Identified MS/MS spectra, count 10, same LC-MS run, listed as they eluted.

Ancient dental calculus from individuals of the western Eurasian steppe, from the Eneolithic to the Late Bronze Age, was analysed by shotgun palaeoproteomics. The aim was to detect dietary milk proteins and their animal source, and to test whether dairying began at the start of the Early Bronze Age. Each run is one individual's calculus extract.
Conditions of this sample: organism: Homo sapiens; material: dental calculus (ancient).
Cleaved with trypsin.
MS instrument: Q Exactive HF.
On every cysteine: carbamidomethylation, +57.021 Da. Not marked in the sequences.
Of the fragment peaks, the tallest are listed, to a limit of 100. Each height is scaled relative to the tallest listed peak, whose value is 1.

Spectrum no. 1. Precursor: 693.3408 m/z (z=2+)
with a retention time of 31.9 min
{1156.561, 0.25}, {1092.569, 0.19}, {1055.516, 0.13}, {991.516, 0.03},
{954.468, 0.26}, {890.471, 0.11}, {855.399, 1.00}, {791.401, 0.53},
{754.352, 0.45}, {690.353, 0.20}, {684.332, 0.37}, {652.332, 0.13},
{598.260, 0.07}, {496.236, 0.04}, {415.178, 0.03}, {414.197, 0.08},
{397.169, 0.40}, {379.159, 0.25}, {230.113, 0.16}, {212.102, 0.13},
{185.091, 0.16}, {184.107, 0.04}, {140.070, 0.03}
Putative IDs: {"QTTTVTGVEM[Oxidation]FR": "secure, 99%"}
Assignments: y7 at 855.399; y7-CH4SO at 791.401; y6 at 754.352; precursor-H2O^2 at 684.332; y8 at 954.468; y10 at 1156.561; y6-CH4SO at 690.353; y10-CH4SO at 1092.569; b2 at 230.113; y9 at 1055.516; b2-H2O at 212.102; y8-CH4SO at 890.471; b4-H2O at 414.197; y4 at 598.260; y9-CH4SO at 991.516; b4-NH3 at 415.178

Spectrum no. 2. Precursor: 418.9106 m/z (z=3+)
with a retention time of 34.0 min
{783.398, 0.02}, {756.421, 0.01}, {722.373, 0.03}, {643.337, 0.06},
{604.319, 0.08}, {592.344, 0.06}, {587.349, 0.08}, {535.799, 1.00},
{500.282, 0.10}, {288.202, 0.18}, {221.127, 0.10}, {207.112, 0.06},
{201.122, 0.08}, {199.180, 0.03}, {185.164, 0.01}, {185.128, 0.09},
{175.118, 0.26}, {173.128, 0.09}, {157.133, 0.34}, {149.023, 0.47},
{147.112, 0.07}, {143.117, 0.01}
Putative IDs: {"ALASRLPEELR": "secure, 99%"}
Assignments: y9^2 at 535.799; a2 at 157.133; y1 at 175.118; y2 at 288.202; y8^2 at 500.282; b2 at 185.128; y5 at 643.337; y10^2 at 592.344; y6 at 756.421

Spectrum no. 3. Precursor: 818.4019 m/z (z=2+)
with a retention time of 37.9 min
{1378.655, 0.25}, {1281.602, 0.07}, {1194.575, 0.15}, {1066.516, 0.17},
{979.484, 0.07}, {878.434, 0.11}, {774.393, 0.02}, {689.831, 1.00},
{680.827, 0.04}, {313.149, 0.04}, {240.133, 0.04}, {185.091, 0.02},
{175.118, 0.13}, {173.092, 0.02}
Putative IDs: {"ASVPSGASTGAFEAVER": "probable, 90%"}
Assignments: y14^2 at 689.831; y14 at 1378.655; y10 at 1066.516; y12 at 1194.575; y1 at 175.118; y8 at 878.434; y9 at 979.484; y13 at 1281.602; b3-H2O at 240.133; internal PSGA at 313.149; y14-H2O^2 at 680.827; internal PS at 185.091

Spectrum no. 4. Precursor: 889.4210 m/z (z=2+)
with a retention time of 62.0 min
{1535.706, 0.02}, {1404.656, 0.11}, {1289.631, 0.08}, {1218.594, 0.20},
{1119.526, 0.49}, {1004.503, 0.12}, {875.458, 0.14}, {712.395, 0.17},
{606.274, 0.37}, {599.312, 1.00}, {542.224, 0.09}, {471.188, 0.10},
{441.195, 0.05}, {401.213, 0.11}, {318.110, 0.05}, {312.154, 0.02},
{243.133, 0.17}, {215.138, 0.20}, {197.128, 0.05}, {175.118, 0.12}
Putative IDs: {"ELMDAVDEYIPTPER": "secure, 99%"}
Assignments: y5 at 599.312; y9 at 1119.526; y10 at 1218.594; a2 at 215.138; b2 at 243.133; y6 at 712.395; y7 at 875.458; y1 at 175.118; y8 at 1004.503; y12 at 1404.656; y3 at 401.213; b4-H2O at 471.188; b5-H2O at 542.224; y11 at 1289.631; internal MDA at 318.110; y13 at 1535.706

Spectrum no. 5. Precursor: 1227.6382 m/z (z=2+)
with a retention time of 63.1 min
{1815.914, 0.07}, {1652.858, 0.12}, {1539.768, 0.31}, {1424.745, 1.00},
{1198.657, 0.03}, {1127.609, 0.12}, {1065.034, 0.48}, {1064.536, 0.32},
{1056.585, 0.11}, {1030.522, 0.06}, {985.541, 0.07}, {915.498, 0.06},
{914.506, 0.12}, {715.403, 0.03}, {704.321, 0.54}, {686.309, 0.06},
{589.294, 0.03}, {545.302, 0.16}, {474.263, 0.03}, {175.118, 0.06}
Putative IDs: {"VLNPGGTYLDPEAAAAGAAAVAAQGAK": "secure, 99%"}
Assignments: y17 at 1424.745; y24^2+i at 1065.034; y24^2 at 1064.536; y18 at 1539.768; y6 at 545.302; y19 at 1652.858; y14 at 1127.609; y11 at 914.506; y13 at 1056.585; y12 at 985.541; y20 at 1815.914; b9 at 915.498; b10 at 1030.522; internal PGGTYL at 589.294; y5 at 474.263; y15 at 1198.657; y8 at 715.403

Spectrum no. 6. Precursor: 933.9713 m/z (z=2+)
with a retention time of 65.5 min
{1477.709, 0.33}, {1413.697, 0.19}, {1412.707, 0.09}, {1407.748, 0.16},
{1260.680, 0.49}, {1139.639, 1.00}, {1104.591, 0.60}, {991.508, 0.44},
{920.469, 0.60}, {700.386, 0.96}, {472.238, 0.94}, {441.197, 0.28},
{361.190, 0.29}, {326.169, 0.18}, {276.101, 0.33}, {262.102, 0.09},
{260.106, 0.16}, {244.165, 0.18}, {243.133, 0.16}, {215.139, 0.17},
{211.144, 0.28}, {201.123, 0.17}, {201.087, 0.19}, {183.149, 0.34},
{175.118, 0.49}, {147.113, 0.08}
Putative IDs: {"EAMQFGVLAGYPVEDIK": "secure, 99%"}
Assignments: y6 at 700.386; y8 at 920.469; y10 at 1104.591; y12 at 1260.680; y9 at 991.508; internal PVED at 441.197; b2 at 201.087; internal PVE at 326.169; y13 at 1407.748; y1 at 147.113

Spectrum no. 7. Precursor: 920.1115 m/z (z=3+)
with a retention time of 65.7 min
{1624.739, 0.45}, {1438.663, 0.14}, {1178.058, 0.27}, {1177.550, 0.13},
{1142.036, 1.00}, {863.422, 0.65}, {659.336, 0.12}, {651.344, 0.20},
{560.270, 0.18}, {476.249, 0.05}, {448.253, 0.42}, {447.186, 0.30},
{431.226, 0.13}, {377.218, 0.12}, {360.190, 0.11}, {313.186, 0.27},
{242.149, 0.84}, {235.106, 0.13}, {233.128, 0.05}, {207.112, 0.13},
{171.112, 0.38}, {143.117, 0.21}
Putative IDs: {"GLAYAPYADLVWCETGKPDLEYAR": "probable, 90%"}
Assignments: y19^2 at 1142.036; b3 at 242.149; y7 at 863.422; y13 at 1624.739; a5 at 448.253; b2 at 171.112; internal PYAD at 447.186; y20^2+i at 1178.058; a2 at 143.117; y5 at 651.344; internal PYADL at 560.270; y12 at 1438.663; internal AY-CO at 207.112; y20^2 at 1177.550; internal AY at 235.106; internal PYADLV at 659.336; b5 at 476.249

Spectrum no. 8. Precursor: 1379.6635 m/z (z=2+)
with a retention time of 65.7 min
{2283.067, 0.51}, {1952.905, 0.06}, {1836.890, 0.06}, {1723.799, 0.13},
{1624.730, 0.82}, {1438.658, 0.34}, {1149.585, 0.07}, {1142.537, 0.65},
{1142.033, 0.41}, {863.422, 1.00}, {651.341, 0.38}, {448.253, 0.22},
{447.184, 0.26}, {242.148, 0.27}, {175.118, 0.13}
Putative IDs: {"GLAYAPYADLVWCETGKPDLEYAR": "probable, 90%"}
Assignments: y7 at 863.422; y13 at 1624.730; y19^2+i at 1142.537; y19 at 2283.067; y19^2 at 1142.033; y5 at 651.341; y12 at 1438.658; b3 at 242.148; internal PYAD at 447.184; y1 at 175.118; y14 at 1723.799; y10 at 1149.585; y15 at 1836.890

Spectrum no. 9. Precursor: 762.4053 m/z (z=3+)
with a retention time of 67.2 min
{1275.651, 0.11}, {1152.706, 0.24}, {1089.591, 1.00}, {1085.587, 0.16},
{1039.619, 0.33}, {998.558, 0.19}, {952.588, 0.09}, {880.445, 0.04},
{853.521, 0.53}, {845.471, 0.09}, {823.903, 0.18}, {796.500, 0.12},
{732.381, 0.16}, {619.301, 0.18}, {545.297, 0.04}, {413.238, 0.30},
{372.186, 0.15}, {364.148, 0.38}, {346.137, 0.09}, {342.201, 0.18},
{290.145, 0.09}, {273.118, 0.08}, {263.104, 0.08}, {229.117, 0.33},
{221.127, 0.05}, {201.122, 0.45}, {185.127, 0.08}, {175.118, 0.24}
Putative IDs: {"DIIALLGM[Oxidation]DELSPEDKLAVAR": "probable, 90%"}
Assignments: a2 at 201.122; b2 at 229.117; b4 at 413.238; y1 at 175.118; y9 at 998.558; b3 at 342.201; y15^2 at 823.903; y10 at 1085.587; y16^2 at 880.445

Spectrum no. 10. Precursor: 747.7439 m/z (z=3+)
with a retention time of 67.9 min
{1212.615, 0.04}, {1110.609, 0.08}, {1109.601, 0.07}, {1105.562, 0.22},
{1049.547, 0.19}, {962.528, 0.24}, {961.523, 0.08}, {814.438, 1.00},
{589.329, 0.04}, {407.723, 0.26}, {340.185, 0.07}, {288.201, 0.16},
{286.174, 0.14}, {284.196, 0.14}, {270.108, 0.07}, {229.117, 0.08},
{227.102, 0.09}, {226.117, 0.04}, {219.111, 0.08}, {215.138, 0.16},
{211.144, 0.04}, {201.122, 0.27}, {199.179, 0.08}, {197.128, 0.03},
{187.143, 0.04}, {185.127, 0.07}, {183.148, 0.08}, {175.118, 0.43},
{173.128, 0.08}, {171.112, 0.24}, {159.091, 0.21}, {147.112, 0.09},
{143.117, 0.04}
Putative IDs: {"LGLPELPTTTIGSFPQTAEIR": "probable, 90%"}
Assignments: y7 at 814.438; y1 at 175.118; y7^2 at 407.723; b2 at 171.112; y10 at 1105.562; y2 at 288.201; internal TI at 215.138; b3 at 284.196; internal PE at 227.102; internal LP-CO at 183.148; internal LPE at 340.185; internal TI-CO at 187.143; internal PQ at 226.117; y5 at 589.329; internal LP at 211.144; a2 at 143.117; internal TI-H2O at 197.128